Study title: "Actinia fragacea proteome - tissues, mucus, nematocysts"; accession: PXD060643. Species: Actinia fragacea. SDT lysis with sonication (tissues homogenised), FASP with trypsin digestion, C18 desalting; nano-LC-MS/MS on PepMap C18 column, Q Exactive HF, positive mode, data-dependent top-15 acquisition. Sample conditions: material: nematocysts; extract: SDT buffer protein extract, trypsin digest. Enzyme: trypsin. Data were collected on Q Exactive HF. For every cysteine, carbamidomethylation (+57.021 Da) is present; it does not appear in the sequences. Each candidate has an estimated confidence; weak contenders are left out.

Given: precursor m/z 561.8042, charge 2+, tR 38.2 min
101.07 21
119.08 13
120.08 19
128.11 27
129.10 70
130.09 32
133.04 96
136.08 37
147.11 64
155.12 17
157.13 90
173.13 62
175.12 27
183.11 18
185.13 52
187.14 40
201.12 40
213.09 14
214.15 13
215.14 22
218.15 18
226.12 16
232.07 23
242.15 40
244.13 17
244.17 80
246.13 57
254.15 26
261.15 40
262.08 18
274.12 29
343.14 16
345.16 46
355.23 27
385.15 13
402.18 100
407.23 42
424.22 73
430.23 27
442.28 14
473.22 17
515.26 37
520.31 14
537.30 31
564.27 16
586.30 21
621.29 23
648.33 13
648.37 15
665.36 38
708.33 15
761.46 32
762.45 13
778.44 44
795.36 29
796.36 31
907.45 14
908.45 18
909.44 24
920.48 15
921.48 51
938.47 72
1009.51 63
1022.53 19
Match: IACLQIYNK
ID confidence: 99%
Theoretical neutral mass: 1121.5903 Da
Error: +3.1 ppm
Bonds covered: 8 of 8
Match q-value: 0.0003
Neutral mass: 1121.594 Da
Residues whose order the peaks leave open: none
Ion assignments:
101.07 immonium Q
129.10 y1-H2O
130.09 y1-NH3
133.04 immonium C(cam)
136.08 immonium Y
147.11 y1
157.13 a2
185.13 b2
244.13 y2-NH3
261.15 y2
345.16 b3
355.23 int. LQI
402.18 int. CLQ
424.22 y3
473.22 int. ACLQ
515.26 int. CLQI
537.30 y4
586.30 b5
648.33 y5-NH3
665.36 y5
778.44 y6
938.47 y7
1009.51 y8